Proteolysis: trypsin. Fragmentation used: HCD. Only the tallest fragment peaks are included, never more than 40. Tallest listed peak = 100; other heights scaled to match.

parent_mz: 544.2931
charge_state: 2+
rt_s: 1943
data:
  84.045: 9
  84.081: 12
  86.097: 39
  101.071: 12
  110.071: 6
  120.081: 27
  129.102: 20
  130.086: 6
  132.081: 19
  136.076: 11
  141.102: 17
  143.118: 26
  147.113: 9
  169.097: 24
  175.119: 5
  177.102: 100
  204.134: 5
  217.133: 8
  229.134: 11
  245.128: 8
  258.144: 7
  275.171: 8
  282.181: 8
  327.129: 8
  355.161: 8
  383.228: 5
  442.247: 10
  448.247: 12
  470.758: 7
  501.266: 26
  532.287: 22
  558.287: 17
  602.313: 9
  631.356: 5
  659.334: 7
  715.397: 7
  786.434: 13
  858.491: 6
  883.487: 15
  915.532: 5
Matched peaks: [(147.113, "y1"), (275.171, "y2"), (501.266, "y4"), (602.313, "y5"), (715.397, "y6"), (786.434, "y7"), (883.487, "y8"), (442.247, "y8^2"), (129.102, "y1-H2O"), (130.086, "y1-NH3"), (258.144, "y2-NH3"), (177.102, "a1"), (141.102, "int PA-CO"), (169.097, "int PA"), (282.181, "int PAL"), (355.161, "int PEQ"), (383.228, "int PALT"), (84.045, "imm(E-H2O)"), (84.081, "imm(K-NH3)"), (86.097, "imm(L/I)"), (101.071, "imm(Q)"), (120.081, "imm(F)")]
Peptide call: [Carbamidomethyl]-FPALTPEQK
P(correct): 85%
Formula: C50H78N12O15; Matched intensity: 67%; Cleavages seen: 7 of 8; Precursor neutral mass: 1086.572 Da; Order taken from the database: P6-E7